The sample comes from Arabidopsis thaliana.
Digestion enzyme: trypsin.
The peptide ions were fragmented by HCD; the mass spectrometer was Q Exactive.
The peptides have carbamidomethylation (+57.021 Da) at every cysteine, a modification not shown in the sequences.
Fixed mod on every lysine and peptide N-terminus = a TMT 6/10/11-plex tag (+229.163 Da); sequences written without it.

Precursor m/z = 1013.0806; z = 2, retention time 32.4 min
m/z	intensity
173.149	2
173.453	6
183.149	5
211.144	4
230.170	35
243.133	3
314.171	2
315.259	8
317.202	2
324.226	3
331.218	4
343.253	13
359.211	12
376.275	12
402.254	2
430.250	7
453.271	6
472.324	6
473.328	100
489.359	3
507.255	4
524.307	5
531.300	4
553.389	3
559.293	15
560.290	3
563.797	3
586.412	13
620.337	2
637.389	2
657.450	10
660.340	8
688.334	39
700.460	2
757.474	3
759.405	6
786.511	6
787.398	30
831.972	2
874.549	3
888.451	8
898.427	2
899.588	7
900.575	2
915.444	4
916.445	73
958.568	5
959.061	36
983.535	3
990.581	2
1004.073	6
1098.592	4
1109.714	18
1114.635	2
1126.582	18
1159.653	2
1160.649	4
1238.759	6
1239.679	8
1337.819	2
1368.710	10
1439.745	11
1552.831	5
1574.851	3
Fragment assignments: 376.275 y1 | 473.328 y2 | 586.412 y3 | 657.450 y4 | 1109.714 y8 | 1238.759 y9 | 1337.819 y10 | 359.211 b1 | 430.250 b2 | 559.293 b3 | 688.334 b4 | 787.398 b5 | 916.445 b6 | 1126.582 b8 | 1368.710 b10 | 1439.745 b11 | 1552.831 b12 | 898.427 b6-18 | 331.218 a1 | 402.254 a2 | 531.300 a3 | 660.340 a4 | 759.405 a5 | 888.451 a6 | 1098.592 a8 | 1004.073 p-18(2+) | 183.149 int(PI-28) | 211.144 int(PI) | 243.133 int(LE) | 314.171 int(LEA) | 324.226 int(PIL) | 453.271 int(EPIL) | 524.307 int(PILEA) | 637.389 int(PILEAL) | 230.170 tag ion
Putative peptide: EAEEVEPILEALPK 0.99
Precursor error: +1.0 ppm | Matched intensity: 77% | Cleavages seen: 11 of 13 | Measured neutral mass: 2024.147 Da